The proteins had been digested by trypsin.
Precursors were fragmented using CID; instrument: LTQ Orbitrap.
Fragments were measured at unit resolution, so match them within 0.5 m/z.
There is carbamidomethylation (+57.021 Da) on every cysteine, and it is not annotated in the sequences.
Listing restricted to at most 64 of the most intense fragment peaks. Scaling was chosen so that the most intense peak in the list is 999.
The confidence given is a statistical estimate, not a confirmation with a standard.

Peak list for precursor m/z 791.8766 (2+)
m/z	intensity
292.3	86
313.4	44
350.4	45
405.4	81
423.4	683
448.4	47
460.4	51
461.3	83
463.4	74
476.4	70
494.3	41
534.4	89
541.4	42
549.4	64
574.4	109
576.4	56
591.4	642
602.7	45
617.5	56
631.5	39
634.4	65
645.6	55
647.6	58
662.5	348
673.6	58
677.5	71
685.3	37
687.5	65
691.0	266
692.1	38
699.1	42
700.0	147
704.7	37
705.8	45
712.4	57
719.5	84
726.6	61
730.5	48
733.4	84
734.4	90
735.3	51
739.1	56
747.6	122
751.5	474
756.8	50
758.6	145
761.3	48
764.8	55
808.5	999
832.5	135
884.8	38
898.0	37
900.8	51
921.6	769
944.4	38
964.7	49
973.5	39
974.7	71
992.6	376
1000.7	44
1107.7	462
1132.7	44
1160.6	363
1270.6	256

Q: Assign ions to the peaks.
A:
808.5,y_8+
921.6,y_9+
423.4,y_4+
591.4,y_6+
751.5,y_7+
1107.7,y_10+
992.6,b_8+
1160.6,b_10+
662.5,b_5+
1270.6,y_11+
700.0,y_12++
758.6,b_6-NH3+
832.5,b_7+
747.6,a_6+
574.4,y_6-NH3+
461.3,y_9++
974.7,b_8-H2O+
634.4,a_5+
448.4,a_4+
313.4,b_3+
1132.7,a_10+
494.3,y_5+

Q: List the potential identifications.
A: IAQYWLGCPAPGHL
Match confidence: near certain, 99%
Competing matches: none found

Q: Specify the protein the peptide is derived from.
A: Vitronectin (VTN, P04004), residues 465 to 478.